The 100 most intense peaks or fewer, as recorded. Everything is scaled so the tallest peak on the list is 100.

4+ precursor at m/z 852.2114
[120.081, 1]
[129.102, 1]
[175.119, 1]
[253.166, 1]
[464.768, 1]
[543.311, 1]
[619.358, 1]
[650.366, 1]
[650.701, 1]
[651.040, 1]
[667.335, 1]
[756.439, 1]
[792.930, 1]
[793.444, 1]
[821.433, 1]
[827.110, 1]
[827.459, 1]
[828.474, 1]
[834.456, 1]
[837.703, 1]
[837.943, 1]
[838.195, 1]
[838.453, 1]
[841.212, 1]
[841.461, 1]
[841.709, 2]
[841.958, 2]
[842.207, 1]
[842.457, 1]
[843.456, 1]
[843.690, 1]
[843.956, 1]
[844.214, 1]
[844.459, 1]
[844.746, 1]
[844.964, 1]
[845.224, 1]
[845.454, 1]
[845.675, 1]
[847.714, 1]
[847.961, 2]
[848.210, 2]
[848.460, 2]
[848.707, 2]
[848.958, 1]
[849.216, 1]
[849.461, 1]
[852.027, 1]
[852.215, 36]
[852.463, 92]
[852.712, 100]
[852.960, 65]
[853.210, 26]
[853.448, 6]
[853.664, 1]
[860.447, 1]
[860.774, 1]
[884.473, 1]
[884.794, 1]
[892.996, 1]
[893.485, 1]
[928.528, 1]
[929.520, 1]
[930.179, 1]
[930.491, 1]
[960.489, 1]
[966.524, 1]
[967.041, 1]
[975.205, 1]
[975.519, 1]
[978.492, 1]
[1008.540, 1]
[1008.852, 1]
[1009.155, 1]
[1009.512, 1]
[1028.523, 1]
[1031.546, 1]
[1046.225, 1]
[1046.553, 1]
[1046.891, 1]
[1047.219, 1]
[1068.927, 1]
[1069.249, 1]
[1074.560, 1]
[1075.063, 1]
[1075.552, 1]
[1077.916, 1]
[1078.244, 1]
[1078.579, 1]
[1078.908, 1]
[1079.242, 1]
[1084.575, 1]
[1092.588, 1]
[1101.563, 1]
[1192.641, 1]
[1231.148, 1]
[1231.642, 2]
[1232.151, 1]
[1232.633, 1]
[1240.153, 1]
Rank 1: LRITGSQATPCISEFSLFRQPAGAVRPSIFR
Confidence: 90%
Alternative assignments: none
Modified residues: none
Elemental formula: C152H245N45O42S
Calculated monoisotopic mass: 3404.8139 Da
Bonds covered: 9 of 30
Protein's organism: Akkermansia muciniphila
Precursor neutral mass: 3404.816 Da
Order taken from the database: L1-R2, T4-Q7, P10-E14, F15-G23, A24-R26, P27-F30
Matched peaks: 120.081 [Imm-F], 175.119 [y1], 253.166 [b2-17], 464.768 [b9^2], 619.358 [y5], 650.366 [y17^3], 650.701 [y17^3 13C], 651.040 [y17^3 13C2], 756.439 [b7], 792.930 [y14-17^2], 827.459 [b8], 847.714 [prec-18^4], 847.961 [prec-17^4], 848.210 [prec-17^4 13C], 848.460 [prec-17^4 13C2], 848.707 [prec-17^4 13C3], 852.215 [prec^4], 852.463 [prec^4 13C], 852.712 [prec^4 13C2], 852.960 [prec^4 13C3], 860.447 [y23^3], 860.774 [y23^3 13C], 892.996 [y16-17^2], 928.528 [b9], 966.524 [y17-17^2], 1008.540 [y28^3], 1046.225 [y29^3], 1046.553 [y29^3 13C], 1046.891 [y29^3 13C2], 1047.219 [y29^3 13C3], 1074.560 [y19-17^2], 1075.063 [y19-17^2 13C], 1077.916 [b30^3], 1078.244 [b30^3 13C], 1078.579 [b30^3 13C2], 1078.908 [b30^3 13C3], 1231.148 [b23^2], 1231.642 [b23^2 13C], 1232.151 [b23^2 13C2]

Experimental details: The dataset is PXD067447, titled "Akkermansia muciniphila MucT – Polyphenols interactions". The sample under study is from Akkermansia muciniphila ATCC BAA-835. Sample conditions: strain: MucT (ATCC BAA-835); material: cells; medium: basal medium; treatment: vehicle control; time: 21 h. The peptides result from digestion with trypsin. Fragment spectra were generated by HCD and measured on Orbitrap Exploris 480.